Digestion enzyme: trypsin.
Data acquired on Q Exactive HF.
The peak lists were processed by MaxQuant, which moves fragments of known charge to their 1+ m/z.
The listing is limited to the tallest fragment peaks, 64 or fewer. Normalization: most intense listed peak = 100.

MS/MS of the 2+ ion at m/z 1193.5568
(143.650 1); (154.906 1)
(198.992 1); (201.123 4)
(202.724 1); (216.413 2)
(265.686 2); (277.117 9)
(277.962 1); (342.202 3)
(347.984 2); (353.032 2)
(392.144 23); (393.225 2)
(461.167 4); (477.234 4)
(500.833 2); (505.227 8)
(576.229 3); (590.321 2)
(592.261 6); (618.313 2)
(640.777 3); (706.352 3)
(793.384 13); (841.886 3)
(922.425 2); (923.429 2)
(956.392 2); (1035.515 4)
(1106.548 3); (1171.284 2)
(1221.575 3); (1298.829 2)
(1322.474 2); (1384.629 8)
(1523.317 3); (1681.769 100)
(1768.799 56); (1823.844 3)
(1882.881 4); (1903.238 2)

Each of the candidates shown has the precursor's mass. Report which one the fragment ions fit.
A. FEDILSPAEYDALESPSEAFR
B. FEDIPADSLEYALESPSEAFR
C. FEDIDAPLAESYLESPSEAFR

FEDILSPAEYDALESPSEAFR, option A.

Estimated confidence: confident, 99%
Interpreted peaks: 393.225 = y3 | 706.352 = y6 | 793.384 = y7 | 922.425 = y8 | 1035.515 = y9 | 1106.548 = y10 | 1221.575 = y11 | 1384.629 = y12 | 1681.769 = y15 | 1768.799 = y16 | 277.117 = b2 | 392.144 = b3 | 505.227 = b4 | 618.313 = b5 | 477.234 = a4 | 590.321 = a5 | 201.123 = int(LS) | 342.202 = int(DIL) | 576.229 = int(PAEYD) | 923.429 = y8 M+1